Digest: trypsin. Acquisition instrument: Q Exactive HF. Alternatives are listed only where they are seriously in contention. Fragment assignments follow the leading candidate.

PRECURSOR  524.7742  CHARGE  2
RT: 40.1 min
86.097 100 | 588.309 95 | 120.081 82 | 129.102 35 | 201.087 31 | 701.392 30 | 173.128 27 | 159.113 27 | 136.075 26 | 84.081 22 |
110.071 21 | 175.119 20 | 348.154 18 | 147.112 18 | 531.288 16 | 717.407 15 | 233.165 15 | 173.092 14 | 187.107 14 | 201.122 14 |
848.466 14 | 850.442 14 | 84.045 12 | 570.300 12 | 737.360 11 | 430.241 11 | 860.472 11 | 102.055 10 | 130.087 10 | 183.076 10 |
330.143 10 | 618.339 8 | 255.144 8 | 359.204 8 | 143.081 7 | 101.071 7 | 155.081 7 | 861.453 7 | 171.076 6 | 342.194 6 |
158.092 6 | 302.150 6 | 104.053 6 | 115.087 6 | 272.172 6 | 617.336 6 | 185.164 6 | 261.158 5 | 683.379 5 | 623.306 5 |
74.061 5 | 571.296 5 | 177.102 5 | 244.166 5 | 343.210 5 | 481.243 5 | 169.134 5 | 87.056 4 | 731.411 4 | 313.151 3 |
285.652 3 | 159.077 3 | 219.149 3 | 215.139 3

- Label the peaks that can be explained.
  - T immonium, 74.061
- E-H2O immonium, 84.045
- L/I immonium, 86.097
- a1, 102.055
- F immonium, 120.081
- y1-NH3, 158.092
- GT internal, 159.077
- a2, 173.092
- y1, 175.119
- b2-H2O, 183.076
- b2, 201.087
- FL-CO internal, 233.165
- y2-NH3, 255.144
- FL internal, 261.158
- y2, 272.172
- y6-H2O^2, 285.652
- b3-H2O, 330.143
- y7-H2O^2, 342.194
- y3, 343.210
- b3, 348.154
- y4, 430.241
- y5, 531.288
- y6-H2O, 570.300
- y6, 588.309
- y7-H2O, 683.379
- y7, 701.392
- y8, 848.466

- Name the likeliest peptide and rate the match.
  EAFLGTSAPR, probability 99%

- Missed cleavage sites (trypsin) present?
  It has none.

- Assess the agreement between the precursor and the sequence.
  The calculated value is m/z 524.7747, and the resulting error is -1.0 ppm.

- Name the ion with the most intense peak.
  The identity of the m/z 86.097 peak is L/I immonium: the immonium ion of leucine or isoleucine.

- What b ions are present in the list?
  b2 and b3.